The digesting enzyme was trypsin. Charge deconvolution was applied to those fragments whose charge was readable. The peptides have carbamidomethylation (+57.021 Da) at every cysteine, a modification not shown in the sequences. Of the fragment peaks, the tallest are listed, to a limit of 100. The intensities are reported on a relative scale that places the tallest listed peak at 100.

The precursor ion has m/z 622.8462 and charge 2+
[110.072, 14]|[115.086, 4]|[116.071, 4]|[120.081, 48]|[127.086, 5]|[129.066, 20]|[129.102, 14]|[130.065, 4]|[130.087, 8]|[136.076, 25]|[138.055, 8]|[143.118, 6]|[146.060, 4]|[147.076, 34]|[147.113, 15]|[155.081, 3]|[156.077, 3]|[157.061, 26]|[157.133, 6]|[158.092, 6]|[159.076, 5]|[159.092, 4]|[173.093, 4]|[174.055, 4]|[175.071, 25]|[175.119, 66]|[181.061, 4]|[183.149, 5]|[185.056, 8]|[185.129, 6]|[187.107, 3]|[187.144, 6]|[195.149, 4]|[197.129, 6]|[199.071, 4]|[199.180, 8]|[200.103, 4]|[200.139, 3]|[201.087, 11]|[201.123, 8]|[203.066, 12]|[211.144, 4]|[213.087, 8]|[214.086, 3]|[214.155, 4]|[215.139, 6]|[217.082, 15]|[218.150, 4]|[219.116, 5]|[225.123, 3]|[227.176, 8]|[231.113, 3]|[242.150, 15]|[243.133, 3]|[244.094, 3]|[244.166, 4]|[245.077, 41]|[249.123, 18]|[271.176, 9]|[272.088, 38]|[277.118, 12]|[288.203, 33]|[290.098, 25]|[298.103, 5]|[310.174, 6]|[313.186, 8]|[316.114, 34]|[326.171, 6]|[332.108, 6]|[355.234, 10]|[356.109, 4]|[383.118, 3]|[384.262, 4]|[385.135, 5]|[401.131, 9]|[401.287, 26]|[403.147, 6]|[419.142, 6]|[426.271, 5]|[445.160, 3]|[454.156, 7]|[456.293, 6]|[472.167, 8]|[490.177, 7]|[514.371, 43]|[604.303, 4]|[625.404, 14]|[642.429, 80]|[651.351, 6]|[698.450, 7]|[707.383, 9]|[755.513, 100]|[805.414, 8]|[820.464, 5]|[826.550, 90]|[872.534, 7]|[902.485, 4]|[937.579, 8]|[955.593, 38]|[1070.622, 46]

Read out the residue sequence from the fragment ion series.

Precursor record: m/z 622.8462 | charge 2+ | neutral mass 1243.678 Da.

The y series is read from the C-terminus and starts from water plus a proton (19.018):
y1 175.119: +156.101 = R
y2 288.203: +113.084 = L/I
y3 401.287: +113.084 = L/I
y4 514.371: +113.084 = L/I
y5 642.429: +128.058 = Q
y6 755.513: +113.084 = L/I
y7 826.550: +71.037 = A
y8 955.593: +129.043 = E
y9 1070.622: +115.029 = D
Last y -> MH+ (whole peptide): 174.06 = a gap consistent with S + S

b fragments, read from the N-terminus, starting with one proton (1.007):
b2 175.071: +174.064 = a gap consistent with S + S
b3 290.098: +115.027 = D
b4 419.142: +129.044 = E
b5 490.177: +71.035 = A

From these steps alone: (174.064 Da)DEALQLLLR. Each L may be isoleucine.

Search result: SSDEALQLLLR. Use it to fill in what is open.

SS weighs 174.064, for the gap of 174.064.
Whole peptide: calculated 1243.677 Da, measured 1243.678.

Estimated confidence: almost certain, 99%
Labelled peaks: 147.08 (a(2)) | 157.06 (b(2)-18) | 157.13 (internal AL-28) | 158.09 (y(1)-17) | 173.09 (internal EA-28) | 175.07 (b(2)) | 175.12 (y(1)) | 185.06 (internal SD-18) | 185.13 (internal AL) | 199.18 (internal LL-28) | 201.09 (internal EA) | 203.07 (internal SD) | 214.16 (internal LQ-28) | 217.08 (internal DE-28) | 227.18 (internal LL) | 242.15 (internal LQ) | 245.08 (internal DE) | 271.18 (y(2)-17) | 272.09 (b(3)-18) | 288.20 (y(2)) | 290.10 (b(3)) | 298.10 (internal DEA-18) | 313.19 (internal ALQ) | 316.11 (internal DEA) | 332.11 (internal SDE) | 355.23 (internal LQL) | 384.26 (y(3)-17) | 401.13 (b(4)-18) | 401.29 (y(3)) | 403.15 (internal SDEA) | 419.14 (b(4)) | 426.27 (internal ALQL) | 472.17 (b(5)-18) | 490.18 (b(5)) | 514.37 (y(4)) | 625.40 (y(5)-17) | 642.43 (y(5)) | 755.51 (y(6)) | 826.55 (y(7)) | 937.58 (y(8)-18) | 955.59 (y(8)) | 1070.62 (y(9))